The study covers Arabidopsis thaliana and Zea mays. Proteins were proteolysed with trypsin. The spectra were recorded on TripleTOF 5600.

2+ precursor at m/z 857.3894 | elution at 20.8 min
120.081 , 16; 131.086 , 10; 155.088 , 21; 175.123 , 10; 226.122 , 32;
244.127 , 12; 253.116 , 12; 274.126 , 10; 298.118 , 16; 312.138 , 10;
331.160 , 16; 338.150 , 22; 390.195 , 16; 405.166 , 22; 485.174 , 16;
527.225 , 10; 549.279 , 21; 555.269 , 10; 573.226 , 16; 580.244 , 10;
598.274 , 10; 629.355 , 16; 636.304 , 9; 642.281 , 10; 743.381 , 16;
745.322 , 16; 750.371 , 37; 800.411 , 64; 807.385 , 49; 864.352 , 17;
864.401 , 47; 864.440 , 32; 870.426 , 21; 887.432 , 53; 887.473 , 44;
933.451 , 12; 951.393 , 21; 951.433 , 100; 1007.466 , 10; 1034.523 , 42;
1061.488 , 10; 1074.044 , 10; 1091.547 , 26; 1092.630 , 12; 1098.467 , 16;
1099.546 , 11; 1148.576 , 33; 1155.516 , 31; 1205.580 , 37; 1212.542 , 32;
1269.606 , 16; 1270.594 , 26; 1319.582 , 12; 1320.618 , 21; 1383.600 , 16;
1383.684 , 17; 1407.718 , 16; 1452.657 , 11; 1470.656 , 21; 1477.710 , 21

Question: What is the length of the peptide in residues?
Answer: Its length is 20 residues.

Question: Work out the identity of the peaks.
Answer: 175.12 (y1) | 549.28 (y4) | 636.30 (y5) | 750.37 (y7) | 807.39 (y8) | 864.40 (y9) | 951.43 (y10) | 1098.47 (y11) | 1155.52 (y12) | 1212.54 (y13) | 1269.61 (y14) | 1383.60 (y16) | 1470.66 (y17) | 244.13 (b3) | 331.16 (b4) | 743.38 (y8-CH4SO) | 800.41 (y9-CH4SO) | 887.43 (y10-CH4SO) | 933.45 (y10-H2O) | 1205.58 (y14-CH4SO) | 1452.66 (y17-H2O) | 226.12 (b3-H2O) | 598.27 (b9-H2O) | 745.32 (b10-H2O) | 120.08 (F immonium)

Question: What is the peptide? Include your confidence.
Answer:
* ATASGGGGGFSGGGGSNM(ox)LR [99%]

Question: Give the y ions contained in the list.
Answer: y1, y4, y5, y7, y8, y9, y10, y11, y12, y13, y14, y16 and y17.

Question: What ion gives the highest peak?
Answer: The signal at m/z 951.433 is annotated y10: the last 10 residues (SGGGGSNMLR), charge 1+.

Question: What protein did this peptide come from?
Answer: Protein transport protein Sec61 subunit beta (At2g45070_3, A0A8J8YBN8, Zea mays), residues 42 to 61.

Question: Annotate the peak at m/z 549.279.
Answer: At m/z 549.279 the ion is y4, which denotes the last 4 residues (NMLR), charge 1+.